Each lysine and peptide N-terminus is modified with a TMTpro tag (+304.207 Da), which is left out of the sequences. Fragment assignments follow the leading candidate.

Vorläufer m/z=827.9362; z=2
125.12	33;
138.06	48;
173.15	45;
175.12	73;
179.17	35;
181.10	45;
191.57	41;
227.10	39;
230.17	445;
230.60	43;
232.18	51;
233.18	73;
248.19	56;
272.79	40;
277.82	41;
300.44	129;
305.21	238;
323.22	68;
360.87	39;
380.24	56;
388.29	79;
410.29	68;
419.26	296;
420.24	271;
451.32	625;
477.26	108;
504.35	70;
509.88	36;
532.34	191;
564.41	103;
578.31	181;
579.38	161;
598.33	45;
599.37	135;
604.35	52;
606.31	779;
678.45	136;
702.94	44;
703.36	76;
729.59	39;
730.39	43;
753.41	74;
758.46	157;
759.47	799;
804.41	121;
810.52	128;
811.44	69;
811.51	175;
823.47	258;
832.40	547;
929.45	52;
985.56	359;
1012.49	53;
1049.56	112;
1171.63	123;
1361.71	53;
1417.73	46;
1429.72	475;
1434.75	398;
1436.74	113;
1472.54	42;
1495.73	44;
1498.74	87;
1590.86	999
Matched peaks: 759.47 [y4-CH4SO] | 606.31 [b3] | 451.32 [y1] | 832.40 [b5] | 985.56 [y6-CH4SO] | 420.24 [b1] | 823.47 [y4] | 305.21 [tag ion] | 578.31 [a3] | 579.38 [y2] | 1171.63 [y8-CH4SO] | 804.41 [a5] | 1049.56 [y6] | 477.26 [b2] | 703.36 [b4] | 1012.49 [b7-CH4SO] | 929.45 [b6]
First choice: DGEPEPM(ox)QK (0.99)
Modifications: oxidation on M7
Formula: C58[13C]14H117N13[15N]4O24S
Theoretical neutral mass: 1653.8529 Da
Mass error: +3.0 ppm
Share of listed intensity explained: 47%
Bonds covered: 8 of 8

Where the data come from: The material is from Homo sapiens. Digestion enzyme: trypsin. Data acquired on Q Exactive HF-X. Peaks come from MaxQuant's processed lists, in which most multiply charged fragments are given as 1+.